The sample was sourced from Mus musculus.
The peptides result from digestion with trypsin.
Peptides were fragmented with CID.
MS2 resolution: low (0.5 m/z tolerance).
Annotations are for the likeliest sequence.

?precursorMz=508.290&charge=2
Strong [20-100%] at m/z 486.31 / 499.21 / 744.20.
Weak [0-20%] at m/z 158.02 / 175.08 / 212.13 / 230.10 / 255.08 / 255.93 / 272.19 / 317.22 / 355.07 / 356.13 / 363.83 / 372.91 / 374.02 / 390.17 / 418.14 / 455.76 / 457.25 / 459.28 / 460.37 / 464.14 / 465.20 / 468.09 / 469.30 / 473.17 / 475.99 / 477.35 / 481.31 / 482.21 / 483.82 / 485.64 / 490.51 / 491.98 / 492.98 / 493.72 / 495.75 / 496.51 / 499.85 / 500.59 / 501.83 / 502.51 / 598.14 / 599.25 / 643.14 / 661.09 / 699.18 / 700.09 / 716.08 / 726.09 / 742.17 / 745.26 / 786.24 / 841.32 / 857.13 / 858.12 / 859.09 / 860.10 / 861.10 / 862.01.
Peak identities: y(2) at 272.19, y(5) at 598.14, y(6) at 699.18, b(1) at 317.22, b(2) at 418.14, b(4) at 643.14, b(5) at 744.20, y(2)-NH3 at 255.08, b(5)-H2O at 726.09, precursor-H2O(2+) at 499.21, y(5) isotope at 599.25, b(5) isotope at 745.26
Putative peptide: [TMT6plex]-STPQTPR (0.95)
Mods: a TMT 6/10/11-plex tag on the N-terminus
Theoretical neutral mass: 1014.5661 Da
Source protein: GAS2-like protein 1 (Gas2l1, Q8JZP9)
Order not shown by the fragments: P3-Q4, P6-R7